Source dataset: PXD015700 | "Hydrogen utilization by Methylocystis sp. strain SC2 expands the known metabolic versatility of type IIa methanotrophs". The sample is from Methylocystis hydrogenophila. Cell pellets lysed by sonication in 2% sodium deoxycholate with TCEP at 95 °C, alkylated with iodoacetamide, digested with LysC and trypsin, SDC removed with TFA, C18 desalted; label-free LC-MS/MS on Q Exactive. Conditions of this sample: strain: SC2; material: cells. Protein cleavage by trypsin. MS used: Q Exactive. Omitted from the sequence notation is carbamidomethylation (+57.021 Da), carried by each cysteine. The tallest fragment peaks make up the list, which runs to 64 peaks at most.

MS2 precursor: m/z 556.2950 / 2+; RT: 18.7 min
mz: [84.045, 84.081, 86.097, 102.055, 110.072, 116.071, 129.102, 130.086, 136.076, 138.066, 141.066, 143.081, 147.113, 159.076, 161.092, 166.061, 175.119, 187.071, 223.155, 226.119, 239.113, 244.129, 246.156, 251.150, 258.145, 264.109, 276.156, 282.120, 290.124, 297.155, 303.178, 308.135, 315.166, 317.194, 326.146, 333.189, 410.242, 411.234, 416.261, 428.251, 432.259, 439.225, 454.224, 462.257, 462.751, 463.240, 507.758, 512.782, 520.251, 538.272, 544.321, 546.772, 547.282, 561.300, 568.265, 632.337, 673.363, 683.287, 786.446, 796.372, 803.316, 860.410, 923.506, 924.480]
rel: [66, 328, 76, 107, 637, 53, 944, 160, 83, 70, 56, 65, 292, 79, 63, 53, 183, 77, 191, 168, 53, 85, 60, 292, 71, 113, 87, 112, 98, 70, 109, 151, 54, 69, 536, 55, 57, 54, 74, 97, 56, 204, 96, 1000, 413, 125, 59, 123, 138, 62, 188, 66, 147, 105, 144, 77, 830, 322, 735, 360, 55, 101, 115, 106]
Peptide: STHIEQVAAR - high, 99%
Mods: none | Elemental formula: C46H78N16O16 | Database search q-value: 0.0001 | Observed mass: 1110.575 Da
What each peak is: imm. E-H2O 84.05, imm. L/I 86.10, imm. E 102.06, imm. H 110.07, internal-AA 143.08, a2 161.09, y1 175.12, internal-HI-CO 223.16, internal-TH 239.11, y2 246.16, internal-HI 251.15, b3-H2O 308.14, y3 317.19, b3 326.15, a4 411.23, y4 416.26, b4 439.23, y8 2+ 462.26, y9 2+ 512.78, y5 544.32, y6 673.36, y7 786.45, y8 923.51